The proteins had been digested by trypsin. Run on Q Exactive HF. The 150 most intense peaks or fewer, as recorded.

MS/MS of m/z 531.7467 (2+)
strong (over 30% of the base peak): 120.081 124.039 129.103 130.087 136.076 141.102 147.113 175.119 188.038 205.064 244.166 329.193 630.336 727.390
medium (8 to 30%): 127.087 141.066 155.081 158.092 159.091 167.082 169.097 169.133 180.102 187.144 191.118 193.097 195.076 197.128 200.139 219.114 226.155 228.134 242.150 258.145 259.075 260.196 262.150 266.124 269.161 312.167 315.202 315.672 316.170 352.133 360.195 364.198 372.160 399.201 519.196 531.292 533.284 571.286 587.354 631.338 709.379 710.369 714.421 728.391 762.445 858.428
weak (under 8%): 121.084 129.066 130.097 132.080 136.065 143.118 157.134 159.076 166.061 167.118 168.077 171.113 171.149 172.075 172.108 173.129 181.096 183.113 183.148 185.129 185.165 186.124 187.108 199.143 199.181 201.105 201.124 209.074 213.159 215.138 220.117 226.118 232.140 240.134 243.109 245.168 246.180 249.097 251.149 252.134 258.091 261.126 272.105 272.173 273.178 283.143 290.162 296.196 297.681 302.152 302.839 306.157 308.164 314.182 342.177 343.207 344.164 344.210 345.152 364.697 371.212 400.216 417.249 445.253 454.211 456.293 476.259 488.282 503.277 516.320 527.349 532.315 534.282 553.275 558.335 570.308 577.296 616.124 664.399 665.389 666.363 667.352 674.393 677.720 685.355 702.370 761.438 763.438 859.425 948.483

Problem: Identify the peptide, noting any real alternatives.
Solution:
1) GM(ox)MPPGFPGR (very high)

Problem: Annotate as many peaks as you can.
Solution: 630.336 y6, 120.081 imm(F), 727.390 y7, 205.064 b2, 175.119 y1, 329.193 y3, 631.338 y6 13C, 728.391 y7 13C, 312.167 y3-NH3, 141.066 b2-CH4SO, 858.428 y8, 158.092 y1-NH3, 399.201 int. PPGF, 315.672 y6^2, 710.369 y7-NH3, 364.198 y7^2, 859.425 y8 13C, 272.105 b3-CH4SO, 553.275 int. PPGFPG, 476.259 y4, 232.140 y2, 252.134 int. PPG, 302.152 int. PGF, 364.697 y7^2 13C, 121.084 imm(F) 13C

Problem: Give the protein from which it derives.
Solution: Signal recognition particle protein (ffh, B4EUW3, Proteus mirabilis), residues 444 to 453.